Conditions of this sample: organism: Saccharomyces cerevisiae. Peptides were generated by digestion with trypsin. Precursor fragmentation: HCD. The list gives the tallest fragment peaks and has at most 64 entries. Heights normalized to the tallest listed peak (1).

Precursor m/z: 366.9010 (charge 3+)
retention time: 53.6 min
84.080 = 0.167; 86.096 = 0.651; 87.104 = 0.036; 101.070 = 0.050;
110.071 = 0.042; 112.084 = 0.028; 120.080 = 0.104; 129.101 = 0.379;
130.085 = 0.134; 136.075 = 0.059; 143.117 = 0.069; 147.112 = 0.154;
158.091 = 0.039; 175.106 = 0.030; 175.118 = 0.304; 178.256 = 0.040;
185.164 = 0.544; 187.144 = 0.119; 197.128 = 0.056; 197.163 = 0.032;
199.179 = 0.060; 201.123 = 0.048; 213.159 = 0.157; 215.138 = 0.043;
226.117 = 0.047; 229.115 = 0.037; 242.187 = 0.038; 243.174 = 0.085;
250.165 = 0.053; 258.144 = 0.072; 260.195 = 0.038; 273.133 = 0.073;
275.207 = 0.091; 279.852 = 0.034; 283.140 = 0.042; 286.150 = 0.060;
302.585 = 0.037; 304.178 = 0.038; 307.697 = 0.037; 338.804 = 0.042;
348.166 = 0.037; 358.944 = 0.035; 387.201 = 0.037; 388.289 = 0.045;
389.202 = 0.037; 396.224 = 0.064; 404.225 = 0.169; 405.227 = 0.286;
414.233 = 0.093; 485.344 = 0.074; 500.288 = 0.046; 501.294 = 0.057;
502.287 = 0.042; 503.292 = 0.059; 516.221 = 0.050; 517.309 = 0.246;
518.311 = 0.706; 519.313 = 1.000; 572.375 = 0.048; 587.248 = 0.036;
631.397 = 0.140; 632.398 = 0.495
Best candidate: GDKLISPLKK
ID confidence: very strong, 99%
Other candidates: none in contention
Mods: none | Mass error: +0.3 ppm | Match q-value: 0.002
Fragment matches:
84.080 = 0.167 [Imm-K-NH3]; 86.096 = 0.651 [Imm-L/I]; 87.104 = 0.036 [?]; 101.070 = 0.050 [?];
110.071 = 0.042 [?]; 112.084 = 0.028 [?]; 120.080 = 0.104 [?]; 129.101 = 0.379 [y1-H2O];
130.085 = 0.134 [y1-NH3]; 136.075 = 0.059 [?]; 143.117 = 0.069 [?]; 147.112 = 0.154 [y1];
158.091 = 0.039 [?]; 175.106 = 0.030 [?]; 175.118 = 0.304 [?]; 178.256 = 0.040 [?];
185.164 = 0.544 [?]; 187.144 = 0.119 [?]; 197.128 = 0.056 [?]; 197.163 = 0.032 [?];
199.179 = 0.060 [?]; 201.123 = 0.048 [?]; 213.159 = 0.157 [?]; 215.138 = 0.043 [?];
226.117 = 0.047 [?]; 229.115 = 0.037 [?]; 242.187 = 0.038 [?]; 243.174 = 0.085 [y4²⁺];
250.165 = 0.053 [?]; 258.144 = 0.072 [?]; 260.195 = 0.038 [?]; 273.133 = 0.073 [?];
275.207 = 0.091 [y2]; 279.852 = 0.034 [?]; 283.140 = 0.042 [b3-H2O]; 286.150 = 0.060 [?];
302.585 = 0.037 [?]; 304.178 = 0.038 [?]; 307.697 = 0.037 [?]; 338.804 = 0.042 [?];
348.166 = 0.037 [?]; 358.944 = 0.035 [?]; 387.201 = 0.037 [?]; 388.289 = 0.045 [y3];
389.202 = 0.037 [?]; 396.224 = 0.064 [b4-H2O]; 404.225 = 0.169 [?]; 405.227 = 0.286 [?];
414.233 = 0.093 [b4]; 485.344 = 0.074 [y4]; 500.288 = 0.046 [?]; 501.294 = 0.057 [?];
502.287 = 0.042 [?]; 503.292 = 0.059 [?]; 516.221 = 0.050 [?]; 517.309 = 0.246 [?];
518.311 = 0.706 [?]; 519.313 = 1.000 [?]; 572.375 = 0.048 [y5]; 587.248 = 0.036 [?];
631.397 = 0.140 [?]; 632.398 = 0.495 [?]